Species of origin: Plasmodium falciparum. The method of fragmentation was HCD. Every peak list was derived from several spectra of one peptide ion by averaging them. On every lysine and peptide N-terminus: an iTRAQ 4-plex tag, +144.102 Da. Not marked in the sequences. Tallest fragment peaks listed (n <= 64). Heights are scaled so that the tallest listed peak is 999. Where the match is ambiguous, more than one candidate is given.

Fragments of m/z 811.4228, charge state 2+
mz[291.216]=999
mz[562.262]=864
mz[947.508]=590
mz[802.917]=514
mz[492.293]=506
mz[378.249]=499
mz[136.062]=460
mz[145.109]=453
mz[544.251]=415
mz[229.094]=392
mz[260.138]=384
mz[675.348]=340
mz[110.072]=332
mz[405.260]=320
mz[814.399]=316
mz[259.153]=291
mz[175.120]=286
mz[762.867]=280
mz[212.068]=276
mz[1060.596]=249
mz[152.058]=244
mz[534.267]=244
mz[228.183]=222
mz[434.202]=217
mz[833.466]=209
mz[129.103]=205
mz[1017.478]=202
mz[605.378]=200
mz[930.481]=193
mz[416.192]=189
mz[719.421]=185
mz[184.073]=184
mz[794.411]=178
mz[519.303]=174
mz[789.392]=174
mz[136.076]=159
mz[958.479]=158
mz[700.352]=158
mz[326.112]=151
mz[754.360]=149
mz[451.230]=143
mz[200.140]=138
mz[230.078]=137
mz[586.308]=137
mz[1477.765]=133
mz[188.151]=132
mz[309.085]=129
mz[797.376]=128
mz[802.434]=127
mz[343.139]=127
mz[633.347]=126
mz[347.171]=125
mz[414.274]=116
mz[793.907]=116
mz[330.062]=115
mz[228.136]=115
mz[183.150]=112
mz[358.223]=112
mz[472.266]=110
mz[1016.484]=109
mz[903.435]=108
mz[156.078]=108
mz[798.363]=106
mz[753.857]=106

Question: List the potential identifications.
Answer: DSSQINNNLNSK
Match confidence: 99%

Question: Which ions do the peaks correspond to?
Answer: {"intact tag": 145.11, "IN-CO internal": 200.14, "IN internal": 228.14, "NN internal": 229.09, "b1+": 260.14, "y1+": 291.22, "NNN internal": 343.14, "b2+": 347.17, "y2+": 378.25, "b3-H2O+": 416.19, "b3+": 434.20, "y3+": 492.29, "a4+": 534.27, "b4-H2O+": 544.25, "b4+": 562.26, "y4+": 605.38, "b5+": 675.35, "y5+": 719.42, "b6+": 789.39, "precursor-NH3++": 802.92, "y6+": 833.47, "b7+": 903.44, "y7-NH3+": 930.48, "y7+": 947.51, "b8+": 1017.48, "y8+": 1060.60}

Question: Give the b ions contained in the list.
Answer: b1, b2, b3, b4, b5, b6, b7 and b8.

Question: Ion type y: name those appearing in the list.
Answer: y1, y2, y3, y4, y5, y6, y7 and y8.